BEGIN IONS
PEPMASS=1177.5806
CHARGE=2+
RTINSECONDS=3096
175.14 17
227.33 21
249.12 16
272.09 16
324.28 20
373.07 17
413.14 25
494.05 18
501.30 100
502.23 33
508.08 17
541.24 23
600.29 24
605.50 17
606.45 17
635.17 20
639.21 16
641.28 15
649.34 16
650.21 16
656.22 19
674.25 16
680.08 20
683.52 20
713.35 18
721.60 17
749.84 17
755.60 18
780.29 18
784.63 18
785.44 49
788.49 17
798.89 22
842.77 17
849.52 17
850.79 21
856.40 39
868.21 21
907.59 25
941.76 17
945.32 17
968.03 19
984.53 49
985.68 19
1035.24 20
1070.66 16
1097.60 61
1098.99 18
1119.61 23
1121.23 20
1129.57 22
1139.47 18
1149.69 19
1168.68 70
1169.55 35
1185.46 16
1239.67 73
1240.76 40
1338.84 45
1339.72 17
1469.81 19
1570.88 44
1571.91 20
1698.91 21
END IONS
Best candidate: QDPEWQTMVAALQAGQVPTQR [0.99]
PTMs: none
Molecular formula: C101H160N30O33S
Mass error: -0.8 ppm
Cleavages seen: 12 of 20
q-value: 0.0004
Protein: Endoglucanase F (celCCF, P37698)
Location: 615-635
Organism: Ruminiclostridium cellulolyticum
Assignments: y1 (175.14), y4 (501.30), y4 M+1 (502.23), y5 (600.29), b5-NH3 (639.21), b5 (656.22), y7 (785.44), y8 (856.40), y9 (984.53), y9 M+1 (985.68), y10 (1097.60), y12 (1239.67), y12 M+1 (1240.76), y13 (1338.84), y13 M+1 (1339.72), y14 (1469.81), y15 (1570.88), y15 M+1 (1571.91), y16 (1698.91)

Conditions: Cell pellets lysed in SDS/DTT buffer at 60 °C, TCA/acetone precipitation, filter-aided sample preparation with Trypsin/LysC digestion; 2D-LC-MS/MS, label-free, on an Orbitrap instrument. The sample: organism: Ruminiclostridium cellulolyticum + Desulfovibrio vulgaris + Methanospirillum hungatei + Methanosaeta concilii; strain: H10 + Hildenborough + JF-1 + GP6; material: cells (quad-culture cell pellet); medium: modified VM medium with 10 g/L cellulose. The peptides come from proteins digested with trypsin. MS/MS on LTQ Orbitrap Elite, fragmentation by HCD. Fragment masses are of low resolution, good to about 0.5 m/z.